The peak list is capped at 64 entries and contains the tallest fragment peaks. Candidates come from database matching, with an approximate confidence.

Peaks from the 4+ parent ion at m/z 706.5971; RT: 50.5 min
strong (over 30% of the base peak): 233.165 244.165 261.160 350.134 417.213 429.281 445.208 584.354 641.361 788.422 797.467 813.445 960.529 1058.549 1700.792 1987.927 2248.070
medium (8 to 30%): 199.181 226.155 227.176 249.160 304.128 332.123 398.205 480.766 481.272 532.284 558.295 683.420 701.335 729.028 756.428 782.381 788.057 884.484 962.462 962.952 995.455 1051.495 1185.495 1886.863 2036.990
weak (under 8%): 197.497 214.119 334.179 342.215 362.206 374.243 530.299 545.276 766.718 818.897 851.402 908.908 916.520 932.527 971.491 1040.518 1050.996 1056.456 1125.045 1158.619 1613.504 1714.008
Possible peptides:
* EGYILFITADHGNAEEM[Oxidation]KFPDGKPK [0.99]
Formula: C127H191N31O40S | Theoretical neutral mass: 2822.3585 Da | Explained intensity: 52% | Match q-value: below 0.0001 | Protein match: 2,3-bisphosphoglycerate-independent phosphoglycerate mutase (SMACR_03693, A0A8S9A4J1) | Position in protein: 439-463 | Species: Sordaria macrospora | Neutral mass: 2822.359 Da | Order taken from the database: E1-Y3, A9-D10, G12-E15, P20-D21, G22-K23, P24-K25
Labelled peaks: y2 +PK = 244.165, y4 +GK = 429.281, y6 +PD = 641.361, y7 +F = 788.422, y8 +K = 916.520, y9^2+ +M[Oxidation] = 532.284, y10^3+ +E = 398.205, y14^2+ = 782.381, y15 +H = 1700.792, y17 +AD = 1886.863, y18 +T = 1987.927, y19^2+ +I = 1050.996, y20 +F = 2248.070, b3 +EGY = 350.134, y2-H2O = 226.155, y19-CH4SO = 2036.990, b3-H2O = 332.123, b4-H2O = 445.208, b5-H2O = 558.295, IL-CO internal = 199.181, IL internal = 227.176, LF-CO internal = 233.165, LF internal = 261.160, FIT internal = 362.206, ILF internal = 374.243
Looks chimeric with: RGASVIVNYVSSAGPANEVVK/3 at m/z 706.38, with b6 = 584.354, b7 = 683.420, y7 = 756.428, y8 = 813.445, y9 = 884.484, b9 = 960.529, y11 = 1058.549

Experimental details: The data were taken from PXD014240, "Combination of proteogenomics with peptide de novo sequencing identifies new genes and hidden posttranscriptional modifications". The biological material was derived from Sordaria macrospora. Recorded for this sample: strain: R19027 (wild type); genotype: wild type; genome: PRJNA391581; material: mycelium; time: 7 days; medium: BMM liquid medium; method: trypsin digestion, pH 8. Proteins were subjected to digestion with trypsin.